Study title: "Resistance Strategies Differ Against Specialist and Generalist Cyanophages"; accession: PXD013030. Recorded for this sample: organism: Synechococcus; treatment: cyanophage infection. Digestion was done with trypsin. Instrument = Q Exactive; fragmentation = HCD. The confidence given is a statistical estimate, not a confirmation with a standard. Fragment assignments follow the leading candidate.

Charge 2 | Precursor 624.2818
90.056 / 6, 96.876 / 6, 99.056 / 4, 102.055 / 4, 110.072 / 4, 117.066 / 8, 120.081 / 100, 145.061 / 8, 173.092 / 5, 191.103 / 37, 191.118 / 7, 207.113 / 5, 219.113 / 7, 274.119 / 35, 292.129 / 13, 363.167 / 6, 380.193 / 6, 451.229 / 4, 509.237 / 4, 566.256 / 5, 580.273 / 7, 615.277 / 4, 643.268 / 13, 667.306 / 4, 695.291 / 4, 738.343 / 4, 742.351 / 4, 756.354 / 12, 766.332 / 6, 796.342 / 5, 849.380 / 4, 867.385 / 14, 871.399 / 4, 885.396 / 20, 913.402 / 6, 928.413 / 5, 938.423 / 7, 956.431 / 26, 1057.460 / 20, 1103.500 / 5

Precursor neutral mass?
Result 1246.549 Da; calc: (m/z − 1.00728) × 2.

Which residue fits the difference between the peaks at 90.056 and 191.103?
Observed 101.047, residue mass 101.048, matched to threonine (T).

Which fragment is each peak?
90.056 y1; 191.103 y2; 643.268 y6; 756.354 y7; 885.396 y8; 956.431 y9; 1103.500 y10; 145.061 b2; 292.129 b3; 363.167 b4; 742.351 b7; 871.399 b8; 928.413 b9; 1057.460 b10; 173.092 y2-H2O; 738.343 y7-H2O; 867.385 y8-H2O; 938.423 y9-H2O; 274.119 b3-H2O; 117.066 a2; 615.277 p-H2O 2+; 191.118 internal-FA-CO; 219.113 internal-FA; 380.193 internal-ELH; 451.229 internal-AELH; 509.237 internal-ELHE; 102.055 Imm-E; 110.072 Imm-H; 120.081 Imm-F

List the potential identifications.
GSFAELHEGETA
Confidence in the match: confident